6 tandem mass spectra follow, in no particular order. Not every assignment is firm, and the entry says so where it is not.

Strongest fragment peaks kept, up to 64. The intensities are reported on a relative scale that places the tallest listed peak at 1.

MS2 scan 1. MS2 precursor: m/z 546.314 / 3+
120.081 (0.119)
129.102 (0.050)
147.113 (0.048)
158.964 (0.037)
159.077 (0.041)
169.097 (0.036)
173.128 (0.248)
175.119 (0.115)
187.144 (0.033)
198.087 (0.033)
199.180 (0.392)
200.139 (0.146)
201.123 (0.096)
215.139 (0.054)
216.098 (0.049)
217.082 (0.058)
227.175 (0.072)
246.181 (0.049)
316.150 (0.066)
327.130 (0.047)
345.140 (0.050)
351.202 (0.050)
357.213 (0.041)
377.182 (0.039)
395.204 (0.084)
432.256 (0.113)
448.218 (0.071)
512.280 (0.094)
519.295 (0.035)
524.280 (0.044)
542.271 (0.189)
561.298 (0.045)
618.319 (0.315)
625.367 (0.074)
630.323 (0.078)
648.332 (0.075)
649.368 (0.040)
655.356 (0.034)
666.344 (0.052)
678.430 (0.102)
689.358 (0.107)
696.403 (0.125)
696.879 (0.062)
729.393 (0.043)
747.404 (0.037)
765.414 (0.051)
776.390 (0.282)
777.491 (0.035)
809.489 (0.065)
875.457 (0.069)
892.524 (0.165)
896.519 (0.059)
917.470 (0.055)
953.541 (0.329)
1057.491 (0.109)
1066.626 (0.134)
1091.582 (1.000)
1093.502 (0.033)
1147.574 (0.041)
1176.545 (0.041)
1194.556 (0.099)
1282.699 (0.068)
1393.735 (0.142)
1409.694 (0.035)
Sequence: LIQSEIGSIALHEVK (0.99)
PTMs: none
Chemical formula: C73H125N19O23
Bond coverage: 11 of 14
Protein match: Type 2 DNA topoisomerase 6 subunit B (top6B, A0A2K5ARN6)
Protein's organism: Candidatus Nitrosocaldus
Assigned peaks: 147.113: y1 | 246.181: y2 | 512.280: y4 | 625.367: y5 | 696.403: y6 | 809.489: y7 | 896.519: y8 | 953.541: y9 | 1066.626: y10 | 1282.699: y12 | 227.175: b2 | 129.102: y1-H2O | 357.213: y3-H2O | 1393.735: y13-NH3 | 696.879: y13-H2O^2 | 199.180: a2 | 327.130: internal-QSE-H2O | 345.140: internal-QSE

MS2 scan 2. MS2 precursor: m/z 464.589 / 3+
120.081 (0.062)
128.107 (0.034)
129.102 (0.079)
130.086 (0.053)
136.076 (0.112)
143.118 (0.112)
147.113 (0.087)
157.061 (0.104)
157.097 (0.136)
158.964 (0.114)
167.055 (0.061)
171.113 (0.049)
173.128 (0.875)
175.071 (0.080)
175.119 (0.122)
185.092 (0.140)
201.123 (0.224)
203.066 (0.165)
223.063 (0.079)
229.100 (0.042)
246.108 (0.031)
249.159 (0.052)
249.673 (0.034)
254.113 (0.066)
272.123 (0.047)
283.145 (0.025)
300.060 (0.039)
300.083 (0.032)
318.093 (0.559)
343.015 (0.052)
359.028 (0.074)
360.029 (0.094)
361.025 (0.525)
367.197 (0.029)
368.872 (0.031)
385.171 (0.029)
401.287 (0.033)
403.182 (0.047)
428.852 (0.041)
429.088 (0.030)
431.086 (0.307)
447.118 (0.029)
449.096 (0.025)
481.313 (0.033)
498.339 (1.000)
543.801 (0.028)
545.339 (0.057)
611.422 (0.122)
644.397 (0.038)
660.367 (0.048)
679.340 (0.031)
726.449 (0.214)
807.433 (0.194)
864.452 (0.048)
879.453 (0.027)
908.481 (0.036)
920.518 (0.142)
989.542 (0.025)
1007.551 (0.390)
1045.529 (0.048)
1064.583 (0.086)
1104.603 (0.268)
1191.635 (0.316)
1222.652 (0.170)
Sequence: SISPSLFDRLEK (0.99)
PTMs: none
Chemical formula: C62H102N16O20
Bond coverage: 8 of 11
Protein match: Uncharacterized protein (NCAV_0372, A0A2K5APK0)
Protein's organism: Candidatus Nitrosocaldus
Assigned peaks: 147.113: y1 | 545.339: y4 | 660.367: y5 | 807.433: y6 | 920.518: y7 | 1007.551: y8 | 1104.603: y9 | 368.872: y9^3 | 1191.635: y10 | 201.123: b2 | 129.102: y1-H2O | 130.086: y1-NH3 | 989.542: y8-H2O | 543.801: y9-H2O^2 | 367.197: b4-H2O | 173.128: a2 | 254.113: internal-SPS-H2O | 272.123: internal-SPS | 120.081: imm. F

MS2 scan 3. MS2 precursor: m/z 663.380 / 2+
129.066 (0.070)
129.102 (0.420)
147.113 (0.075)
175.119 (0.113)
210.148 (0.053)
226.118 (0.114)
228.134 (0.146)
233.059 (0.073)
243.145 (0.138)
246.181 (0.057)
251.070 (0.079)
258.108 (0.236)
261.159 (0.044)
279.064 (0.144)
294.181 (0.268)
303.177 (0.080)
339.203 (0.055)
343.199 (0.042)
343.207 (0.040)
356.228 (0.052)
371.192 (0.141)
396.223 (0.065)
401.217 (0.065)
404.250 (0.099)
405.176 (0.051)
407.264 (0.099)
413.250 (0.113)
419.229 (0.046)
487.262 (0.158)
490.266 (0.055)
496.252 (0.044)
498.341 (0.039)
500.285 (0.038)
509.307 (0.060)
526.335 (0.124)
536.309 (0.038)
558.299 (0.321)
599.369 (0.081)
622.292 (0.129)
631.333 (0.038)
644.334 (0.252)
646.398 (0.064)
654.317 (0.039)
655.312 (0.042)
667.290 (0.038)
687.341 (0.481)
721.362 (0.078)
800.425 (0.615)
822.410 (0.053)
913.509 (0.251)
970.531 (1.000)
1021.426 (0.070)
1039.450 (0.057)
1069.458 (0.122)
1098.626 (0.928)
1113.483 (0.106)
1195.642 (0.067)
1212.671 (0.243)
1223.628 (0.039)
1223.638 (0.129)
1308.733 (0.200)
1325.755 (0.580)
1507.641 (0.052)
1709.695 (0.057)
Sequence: INKGLLEAGSPAR (0.99)
PTMs: none
Chemical formula: C57H100N18O18
Bond coverage: 10 of 12
Protein match: Uncharacterized protein (NCAV_1162, A0A2K5ARU7)
Protein's organism: Candidatus Nitrosocaldus
Assigned peaks: 175.119: y1 | 343.207: y3 | 487.262: y5 | 558.299: y6 | 687.341: y7 | 800.425: y8 | 913.509: y9 | 970.531: y10 | 1098.626: y11 | 1212.671: y12 | 228.134: b2 | 356.228: b3 | 413.250: b4 | 526.335: b5 | 1195.642: y12-NH3 | 339.203: b3-NH3 | 396.223: b4-NH3 | 509.307: b5-NH3 | 498.341: a5 | 1325.755: parent | 129.066: internal-AG | 243.145: internal-NK | 258.108: internal-EAG | 371.192: internal-LEAG

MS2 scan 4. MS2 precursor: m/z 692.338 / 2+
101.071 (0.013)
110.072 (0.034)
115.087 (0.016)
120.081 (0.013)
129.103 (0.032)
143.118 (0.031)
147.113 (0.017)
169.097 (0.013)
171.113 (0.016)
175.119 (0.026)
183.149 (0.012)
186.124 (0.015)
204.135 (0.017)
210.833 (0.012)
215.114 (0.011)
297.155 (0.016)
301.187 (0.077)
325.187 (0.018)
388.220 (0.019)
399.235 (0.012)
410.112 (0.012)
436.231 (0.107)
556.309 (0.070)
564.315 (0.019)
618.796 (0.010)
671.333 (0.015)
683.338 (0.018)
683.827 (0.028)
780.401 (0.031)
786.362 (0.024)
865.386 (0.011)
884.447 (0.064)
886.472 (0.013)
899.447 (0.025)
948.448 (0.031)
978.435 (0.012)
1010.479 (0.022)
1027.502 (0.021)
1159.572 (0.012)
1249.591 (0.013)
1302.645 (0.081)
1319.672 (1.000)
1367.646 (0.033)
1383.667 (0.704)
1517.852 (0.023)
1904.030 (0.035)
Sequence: RIESSLM(+15.99)DGFGR (0.90)
PTMs: oxidation on M7
Chemical formula: C57H94N18O20S
Bond coverage: 3 of 11
Protein match: Putative radical SAM domain protein (NCAV_0882, A0A2K5AR36)
Protein's organism: Candidatus Nitrosocaldus
Assigned peaks: 175.119: y1 | 436.231: y4 | 399.235: b3 | 948.448: b8 | 215.114: y2-NH3 | 884.447: b8-CH4SO | 683.338: parent-H2O^2 | 683.827: parent-NH3^2 | 1383.667: parent | 120.081: imm. F

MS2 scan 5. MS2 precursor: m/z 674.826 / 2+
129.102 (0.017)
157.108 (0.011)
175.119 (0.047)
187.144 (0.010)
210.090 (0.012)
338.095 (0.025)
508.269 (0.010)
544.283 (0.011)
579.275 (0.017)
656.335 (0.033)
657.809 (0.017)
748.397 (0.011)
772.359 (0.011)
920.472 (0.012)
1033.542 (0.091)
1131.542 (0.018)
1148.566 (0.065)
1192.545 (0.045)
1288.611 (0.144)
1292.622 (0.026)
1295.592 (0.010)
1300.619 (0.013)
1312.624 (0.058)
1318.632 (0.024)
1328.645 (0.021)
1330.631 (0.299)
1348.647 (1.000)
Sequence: unknown

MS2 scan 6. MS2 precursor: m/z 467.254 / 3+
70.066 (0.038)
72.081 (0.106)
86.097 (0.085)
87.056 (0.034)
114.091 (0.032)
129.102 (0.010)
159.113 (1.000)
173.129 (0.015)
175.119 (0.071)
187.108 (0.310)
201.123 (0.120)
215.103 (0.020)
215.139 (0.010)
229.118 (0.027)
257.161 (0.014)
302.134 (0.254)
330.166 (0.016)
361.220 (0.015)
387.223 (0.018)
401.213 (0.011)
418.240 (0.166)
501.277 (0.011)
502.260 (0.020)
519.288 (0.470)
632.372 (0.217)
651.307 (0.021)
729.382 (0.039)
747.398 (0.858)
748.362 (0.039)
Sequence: not identified

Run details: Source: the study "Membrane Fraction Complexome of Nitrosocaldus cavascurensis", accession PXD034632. The sample comes from Candidatus Nitrosocaldus cavascurensis. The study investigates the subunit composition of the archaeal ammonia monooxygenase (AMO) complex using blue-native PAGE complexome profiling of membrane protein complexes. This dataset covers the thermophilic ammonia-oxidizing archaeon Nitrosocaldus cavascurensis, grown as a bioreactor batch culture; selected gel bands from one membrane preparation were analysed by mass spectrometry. Digestion of the proteins employed trypsin. Measured on Q Exactive HF. The peak lists were processed by MaxQuant, which moves fragments of known charge to their 1+ m/z.